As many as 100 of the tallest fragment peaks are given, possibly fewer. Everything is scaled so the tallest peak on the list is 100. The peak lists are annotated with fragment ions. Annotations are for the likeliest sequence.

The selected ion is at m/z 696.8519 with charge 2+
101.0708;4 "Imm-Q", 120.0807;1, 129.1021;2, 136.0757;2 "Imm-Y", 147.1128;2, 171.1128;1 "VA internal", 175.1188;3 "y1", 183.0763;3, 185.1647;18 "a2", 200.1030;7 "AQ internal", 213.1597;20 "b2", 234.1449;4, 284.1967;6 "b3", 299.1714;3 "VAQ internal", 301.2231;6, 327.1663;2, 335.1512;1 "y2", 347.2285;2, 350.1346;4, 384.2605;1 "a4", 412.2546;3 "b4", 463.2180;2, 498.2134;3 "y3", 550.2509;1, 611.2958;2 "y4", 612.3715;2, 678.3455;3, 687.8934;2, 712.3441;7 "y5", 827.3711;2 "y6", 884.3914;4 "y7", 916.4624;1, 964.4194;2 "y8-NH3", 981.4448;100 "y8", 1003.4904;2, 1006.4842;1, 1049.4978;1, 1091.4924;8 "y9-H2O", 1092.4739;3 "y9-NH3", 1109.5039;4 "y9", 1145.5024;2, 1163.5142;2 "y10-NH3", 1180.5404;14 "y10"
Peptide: LVAQPGDTLYC(cam)R
Chance of being right: 99%
Mods: carbamidomethylation on C11
Formula: C60H97N17O19S
Share of listed intensity explained: 83%
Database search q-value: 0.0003
Measured neutral mass: 1391.689 Da
Residues the ladder does not order: L1-V2

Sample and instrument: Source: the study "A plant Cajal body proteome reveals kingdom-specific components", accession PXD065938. Sample from Nicotiana benthamiana. Recorded for this sample: material: leaf nuclear fractions and isolated Cajal bodies; extract: fluorescence-activated sorted nuclei and particles, crosslink reversed; method: label-free, Orbitrap Exploris 480, top20 HCD; pooled peak list. Protease for the digest: trypsin. Fragment peaks have been charge-reduced to 1+ wherever their charge could be determined.